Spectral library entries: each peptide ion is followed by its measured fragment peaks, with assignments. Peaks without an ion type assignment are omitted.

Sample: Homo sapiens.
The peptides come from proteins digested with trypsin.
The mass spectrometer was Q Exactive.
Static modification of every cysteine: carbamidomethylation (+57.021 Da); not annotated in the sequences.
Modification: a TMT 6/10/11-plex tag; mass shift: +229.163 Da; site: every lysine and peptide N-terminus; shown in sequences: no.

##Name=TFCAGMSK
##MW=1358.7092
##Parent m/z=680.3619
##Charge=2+
[104.053,2] imm(M) | [120.081,10] imm(F) | [133.043,4] imm(C(cam)) | [204.080,3] internal-CA-CO | [230.170,100] cleaved tag
[232.075,3] internal-CA | [289.097,7] internal-CAG | [303.223,22] a1+ | [308.106,4] internal-FC | [331.218,32] b1+
[376.276,15] y1+ | [450.291,11] a2+ | [460.276,3] b2-H2O+ | [463.308,15] y2+ | [478.286,13] b2+
[594.348,5] y3+ | [610.323,20] a3+ | [638.317,19] b3+ | [651.370,12] y4+ | [709.354,12] b4+
[722.406,8] y5+ | [738.379,3] a5+ | [766.376,19] b5+ | [869.423,4] a6+ | [882.439,5] y6+
[897.417,4] b6+ | [1029.504,5] y7+
Chance of being right: 0.99

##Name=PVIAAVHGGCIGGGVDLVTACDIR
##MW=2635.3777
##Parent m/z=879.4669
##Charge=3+
[110.071,100] imm(H) | [158.092,6] y1-NH3+ | [175.119,26] y1+ | [195.087,13] internal-HG | [201.123,7] internal-VT
[213.161,3] internal-VI | [229.117,3] internal-DL | [230.170,34] cleaved tag | [252.109,7] internal-HGG | [271.177,11] y2-NH3+
[275.081,7] internal-GGC | [288.203,56] y2+ | [347.100,4] internal-ACD | [398.297,11] a2+ | [412.139,5] internal-HGGC
[426.291,40] b2+ | [459.291,4] b7++ | [511.380,10] a3+ | [516.314,5] b9++ | [539.375,37] b3+
[582.416,6] a4+ | [596.326,4] b10++ | [610.413,75] b4+ | [653.454,7] a5+ | [681.449,88] b5+
[752.522,8] a6+ | [780.519,38] b6+ | [834.413,5] y7+ | [947.501,11] y8+ | [974.597,7] b8+
[1332.658,7] y13+
Chance of being right: 0.99

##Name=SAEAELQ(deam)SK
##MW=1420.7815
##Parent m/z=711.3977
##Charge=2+
[230.170,100] cleaved tag | [289.207,12] a1+ | [317.202,22] b1+ | [360.245,11] a2+ | [376.276,31] y1+
[388.240,14] b2+ | [463.308,42] y2+ | [489.287,10] a3+ | [517.282,42] b3+ | [560.325,4] a4+
[588.320,21] b4+ | [592.351,17] y3+ | [689.368,12] a5+ | [702.393,13] prec-H2O++ | [705.435,22] y4+
[717.363,50] b5+ | [816.467,4] y5-H2O+ | [830.448,17] b6+ | [834.480,13] y5+ | [905.516,19] y6+
[959.490,24] b7+ | [1034.554,6] y7+ | [1046.522,11] b8+ | [1105.594,11] y8+
Chance of being right: 0.99

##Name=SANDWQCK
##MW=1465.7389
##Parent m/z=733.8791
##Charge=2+
[230.170,100] cleaved tag | [289.210,7] a1+ | [317.202,12] b1+ | [376.275,30] y1+ | [502.279,6] b3+
[536.307,34] y2+ | [617.307,68] b4+ | [664.369,10] y3+ | [850.439,26] y4+ | [931.447,11] b6+
Chance of being right: 0.99

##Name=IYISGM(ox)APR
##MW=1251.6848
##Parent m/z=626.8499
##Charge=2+
[112.087,5] imm(R-NH3) | [136.076,6] imm(Y) | [158.092,8] y1-NH3+ | [175.119,16] y1+ | [230.170,100] cleaved tag
[249.160,7] internal-YI-CO | [255.145,56] y2-NH3+ | [272.172,23] y2+ | [277.155,4] internal-YI | [315.259,43] a1+
[326.182,10] y3-NH3+ | [343.209,17] y3+ | [343.254,40] b1+ | [478.323,22] a2+ | [483.267,5] y5-CH4SO+
[506.317,36] b2+ | [570.299,14] y6-CH4SO+ | [591.406,9] a3+ | [619.402,22] b3+ | [678.440,6] a4+
[683.383,15] y7-CH4SO+ | [706.433,12] b4+ | [745.443,6] b5-H2O+ | [763.454,36] b5+ | [846.448,34] y8-CH4SO+
[917.530,10] b7-CH4SO+
Chance of being right: 0.99

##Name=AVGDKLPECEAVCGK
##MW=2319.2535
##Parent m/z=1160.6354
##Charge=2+
[230.170,100] cleaved tag | [273.213,10] a1+ | [301.207,24] b1+ | [372.281,5] a2+ | [376.276,13] y1+
[387.133,3] internal-PEC | [400.275,13] b2+ | [433.297,20] y2+ | [443.357,3] internal-KL-CO | [457.295,5] b3+
[471.348,5] internal-KL | [572.324,40] b4+ | [587.215,4] internal-PECEA | [593.328,38] y3+ | [643.397,3] internal-GDKL
[692.395,12] y4+ | [714.899,3] b9++ | [763.433,14] y5+ | [814.943,7] b11++ | [864.477,3] b12++
[892.482,5] y6+ | [901.587,9] a5+ | [929.583,30] b5+ | [1014.669,14] a6+ | [1042.666,29] b6+
[1052.510,9] y7+ | [1151.630,3] prec-H2O++ | [1260.603,3] y9-H2O+ | [1268.773,4] b8+ | [1278.603,50] y9+
[1391.683,7] y10+ | [1557.842,10] b10+ | [1628.876,5] b11+ | [1727.934,4] b12+ | [1748.946,30] y11+
[1920.998,8] y13+ | [2020.057,7] y14+
Chance of being right: 0.99